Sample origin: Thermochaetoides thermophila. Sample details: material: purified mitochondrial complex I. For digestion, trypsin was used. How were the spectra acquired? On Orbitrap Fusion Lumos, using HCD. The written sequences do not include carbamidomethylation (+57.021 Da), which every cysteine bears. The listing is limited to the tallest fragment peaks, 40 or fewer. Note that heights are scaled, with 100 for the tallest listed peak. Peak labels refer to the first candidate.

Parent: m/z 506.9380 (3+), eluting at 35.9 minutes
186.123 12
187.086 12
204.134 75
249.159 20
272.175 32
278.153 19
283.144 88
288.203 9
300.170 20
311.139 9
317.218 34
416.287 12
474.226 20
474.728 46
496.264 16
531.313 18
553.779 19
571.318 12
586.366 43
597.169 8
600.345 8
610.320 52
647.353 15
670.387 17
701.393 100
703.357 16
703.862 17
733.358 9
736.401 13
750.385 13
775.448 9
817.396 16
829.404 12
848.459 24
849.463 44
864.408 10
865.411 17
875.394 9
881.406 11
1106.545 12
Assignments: 278.153 y2 +MK, 647.353 y6, 775.448 y7 +K, 496.264 y9++ +SE, 1106.545 y10 +D, 553.779 y10++, 610.320 y11++ +L, 703.357 y12++ +W, 300.170 b2 +LW, 272.175 a2, 703.862 y12++ M+1
Shortlist:
1. LWLDSEKGQAIMK | 0.99
Modified residues: none; Molecular formula: C68H111N17O20S; Theoretical neutral mass: 1517.7912 Da; Error: +0.6 ppm; Intensity explained: 24%; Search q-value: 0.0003; Observed mass: 1517.792 Da; Residues whose order the peaks leave open: S5-E6, G8-I11, M12-K13